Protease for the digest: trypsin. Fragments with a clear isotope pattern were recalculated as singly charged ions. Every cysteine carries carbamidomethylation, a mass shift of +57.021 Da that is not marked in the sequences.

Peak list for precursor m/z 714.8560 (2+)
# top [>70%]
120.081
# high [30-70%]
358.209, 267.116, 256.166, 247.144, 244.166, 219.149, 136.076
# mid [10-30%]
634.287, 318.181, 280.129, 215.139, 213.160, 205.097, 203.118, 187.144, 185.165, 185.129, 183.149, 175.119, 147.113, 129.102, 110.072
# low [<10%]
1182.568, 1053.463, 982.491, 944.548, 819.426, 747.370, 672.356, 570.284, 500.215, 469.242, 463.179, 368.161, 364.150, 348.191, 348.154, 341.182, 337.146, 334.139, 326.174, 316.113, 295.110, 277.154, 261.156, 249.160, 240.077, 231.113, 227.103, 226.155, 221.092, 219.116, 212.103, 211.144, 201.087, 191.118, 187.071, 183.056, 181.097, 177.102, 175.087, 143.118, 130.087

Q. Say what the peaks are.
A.
147.113 → y1 +K
244.166 → y2 +P
672.356 → y6
819.426 → y7 +F
982.491 → y8 +Y
1182.568 → y10 +AE
247.144 → b2 +VF
318.181 → b3 +A
129.102 → y1-H2O
130.087 → y1-NH3
226.155 → y2-H2O
219.149 → a2
316.113 → GEE internal
334.139 → FGE internal
348.154 → FAE internal
364.150 → AEY internal
368.161 → YFG internal
463.179 → FGEE internal
120.081 → immonium F
136.076 → immonium Y

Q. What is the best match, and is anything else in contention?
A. {"VFAEYFGEEIPK": "99%"}